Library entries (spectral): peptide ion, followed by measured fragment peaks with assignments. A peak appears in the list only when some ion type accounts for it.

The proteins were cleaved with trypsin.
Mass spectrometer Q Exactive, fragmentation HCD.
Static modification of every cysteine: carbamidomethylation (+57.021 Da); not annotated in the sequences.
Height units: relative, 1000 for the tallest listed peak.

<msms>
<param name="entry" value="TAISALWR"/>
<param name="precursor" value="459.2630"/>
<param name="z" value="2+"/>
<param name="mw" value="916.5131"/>
<mz_array>145.097 157.134 159.078 159.091 173.092 173.128 175.119 183.112 185.128 201.123 254.149 272.158 286.175 300.169 344.171 361.197 457.255 474.282 545.318 614.336 615.322 632.350 727.424 728.412 745.433 816.468</mz_array>
<intensity_array>670 64 13 96 438 50 168 23 10 52 39 54 24 32 130 77 39 95 235 27 22 1000 16 22 639 79</intensity_array>
<label>"a2" "internal AI-CO" "internal SA" "immonium W" "b2" "internal IS-CO" "y1" "internal IS-H2O" "internal AI" "internal IS" "internal AIS-H2O" "internal AIS" "b3" "internal LW" "y2-NH3" "y2" "y3-NH3" "y3" "y4" "y5-H2O" "y5-NH3" "y5" "y6-H2O" "y6-NH3" "y6" "y7"</label>
</msms>
Certainty: almost certain, 99%